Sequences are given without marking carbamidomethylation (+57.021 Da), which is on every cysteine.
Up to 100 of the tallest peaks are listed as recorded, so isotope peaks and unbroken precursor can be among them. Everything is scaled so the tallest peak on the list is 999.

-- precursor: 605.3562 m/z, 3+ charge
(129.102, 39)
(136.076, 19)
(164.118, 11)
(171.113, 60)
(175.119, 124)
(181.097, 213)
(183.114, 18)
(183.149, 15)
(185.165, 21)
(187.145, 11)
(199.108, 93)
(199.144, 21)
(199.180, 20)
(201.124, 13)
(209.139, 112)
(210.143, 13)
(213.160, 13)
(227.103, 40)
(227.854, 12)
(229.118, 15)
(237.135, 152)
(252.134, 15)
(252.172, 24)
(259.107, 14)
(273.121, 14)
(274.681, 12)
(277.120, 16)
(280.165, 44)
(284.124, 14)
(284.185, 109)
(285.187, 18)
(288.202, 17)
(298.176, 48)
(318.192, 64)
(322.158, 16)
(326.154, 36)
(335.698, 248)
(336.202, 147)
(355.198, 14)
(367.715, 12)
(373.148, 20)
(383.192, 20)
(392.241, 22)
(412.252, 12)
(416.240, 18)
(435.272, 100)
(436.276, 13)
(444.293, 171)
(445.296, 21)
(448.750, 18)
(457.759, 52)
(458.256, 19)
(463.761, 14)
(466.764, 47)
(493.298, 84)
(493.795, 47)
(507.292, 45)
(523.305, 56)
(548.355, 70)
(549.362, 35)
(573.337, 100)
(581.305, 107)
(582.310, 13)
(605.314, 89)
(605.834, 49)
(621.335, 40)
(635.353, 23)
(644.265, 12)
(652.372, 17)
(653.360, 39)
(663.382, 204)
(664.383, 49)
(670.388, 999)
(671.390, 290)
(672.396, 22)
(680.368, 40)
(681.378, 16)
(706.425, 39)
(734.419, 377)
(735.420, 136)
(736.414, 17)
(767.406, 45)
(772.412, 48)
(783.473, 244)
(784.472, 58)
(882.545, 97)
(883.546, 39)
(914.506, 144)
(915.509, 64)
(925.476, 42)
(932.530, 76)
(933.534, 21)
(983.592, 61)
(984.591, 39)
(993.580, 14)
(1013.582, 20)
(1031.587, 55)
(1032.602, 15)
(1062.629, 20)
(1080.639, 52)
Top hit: HVVVIDAPTVLPEGVLR
Confidence in the match: 99%
Chemical formula: C83H140N22O23
Theoretical neutral mass: 1813.0462 Da
Precursor mass error: +0.3 ppm
Share of listed intensity explained: 80%
Bond coverage: 13 of 16
Organism: Myxococcus xanthus
Ions assigned: 171.113 is int PT-CO | 175.119 is y1 | 181.097 is int PT-H2O | 183.114 is int TV-H2O | 185.165 is int VI-CO | 199.108 is int PT | 199.144 is int VV | 201.124 is int TV | 209.139 is a2 | 210.143 is a2 iso1 | 213.160 is int VI | 227.103 is int PE | 229.118 is int ID | 237.135 is b2 | 274.681 is b5²⁺ | 280.165 is int PTV-H2O | 284.124 is int DAP | 288.202 is y2 | 298.176 is int PTV | 318.192 is b3-H2O | 335.698 is y6²⁺ | 336.202 is y6²⁺ iso1 | 367.715 is b7²⁺ | 383.192 is int PEGV | 392.241 is y7²⁺ | 416.240 is b8²⁺ | 435.272 is b4 | 436.276 is b4 iso1 | 444.293 is y4 | 445.296 is y4 iso1 | 457.759 is b9-H2O²⁺ | 466.764 is b9²⁺ | 507.292 is b10-H2O²⁺ | 548.355 is b5 | 549.362 is b5 iso1 | 573.337 is y5 | 652.372 is y6-H2O | 653.360 is y6-NH3 | 663.382 is b6 | 664.383 is b6 iso1 | 670.388 is y6 | 671.390 is y6 iso1 | 672.396 is y6 iso2 | 706.425 is a7 | 734.419 is b7 | 735.420 is b7 iso1 | 783.473 is y7 | 784.472 is y7 iso1 | 882.545 is y8 | 883.546 is y8 iso1 | 914.506 is b9-H2O | 915.509 is b9-H2O iso1 | 983.592 is y9 | 984.591 is y9 iso1 | 1013.582 is b10-H2O | 1031.587 is b10 | 1062.629 is y10-H2O | 1080.639 is y10

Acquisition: Species: Myxococcus xanthus DK 1622. Recorded for this sample: strain: DK1622 derivative. Digestion was done with trypsin. Instrument: Q Exactive.